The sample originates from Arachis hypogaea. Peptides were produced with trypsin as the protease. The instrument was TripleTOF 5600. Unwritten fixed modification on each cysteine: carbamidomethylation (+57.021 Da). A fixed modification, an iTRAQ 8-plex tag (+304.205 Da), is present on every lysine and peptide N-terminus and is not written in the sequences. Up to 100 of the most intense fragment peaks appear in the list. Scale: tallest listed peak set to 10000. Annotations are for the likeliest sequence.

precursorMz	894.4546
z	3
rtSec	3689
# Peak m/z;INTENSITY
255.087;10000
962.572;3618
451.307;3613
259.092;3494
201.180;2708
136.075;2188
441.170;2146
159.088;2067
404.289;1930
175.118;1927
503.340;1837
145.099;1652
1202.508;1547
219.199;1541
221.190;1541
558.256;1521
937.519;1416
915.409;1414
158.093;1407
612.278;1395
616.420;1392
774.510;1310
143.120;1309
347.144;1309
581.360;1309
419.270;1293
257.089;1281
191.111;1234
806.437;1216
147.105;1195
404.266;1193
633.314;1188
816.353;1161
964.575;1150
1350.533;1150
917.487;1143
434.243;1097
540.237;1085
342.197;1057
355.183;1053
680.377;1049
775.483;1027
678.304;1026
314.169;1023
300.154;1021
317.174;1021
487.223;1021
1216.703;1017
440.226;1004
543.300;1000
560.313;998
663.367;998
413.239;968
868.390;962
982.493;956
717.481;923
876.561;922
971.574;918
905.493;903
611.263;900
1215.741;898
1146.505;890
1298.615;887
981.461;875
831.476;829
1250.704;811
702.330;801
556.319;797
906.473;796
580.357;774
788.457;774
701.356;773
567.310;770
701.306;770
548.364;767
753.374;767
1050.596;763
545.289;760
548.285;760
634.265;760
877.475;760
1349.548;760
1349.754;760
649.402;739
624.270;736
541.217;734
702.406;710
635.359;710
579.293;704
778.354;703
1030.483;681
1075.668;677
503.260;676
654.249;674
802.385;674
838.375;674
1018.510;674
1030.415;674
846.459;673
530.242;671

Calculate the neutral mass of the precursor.
Computed: 2680.342 Da. Method: (m/z − 1.00728) × 3.

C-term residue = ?
Arginine [R].

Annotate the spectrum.
imm(Y) at 136.08, y1-NH3 at 158.09, y1 at 175.12, b1 at 404.29, b2 at 503.34, b4 at 717.48, b5 at 774.51, y6 at 816.35, y7 at 915.41, b7 at 962.57, b8 at 1075.67, y10 at 1202.51, y11 at 1349.55

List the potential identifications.
1. VVITGMGLASVFGN(deam)DVDTFYDR | strong

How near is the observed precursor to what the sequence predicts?
The mass error is +2.2 ppm, as the calculated m/z is 894.4527.

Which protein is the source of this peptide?
3-oxoacyl-[acyl-carrier-protein] synthase I, chloroplastic (Ahy_A03g010415, A0A445DMI3), residues 60 to 81 (not unique: other genes encoding it, 3).

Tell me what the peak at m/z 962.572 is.
The peak at m/z 962.572 comes from b7, that is, the first 7 residues (VVITGMG), charge 1+.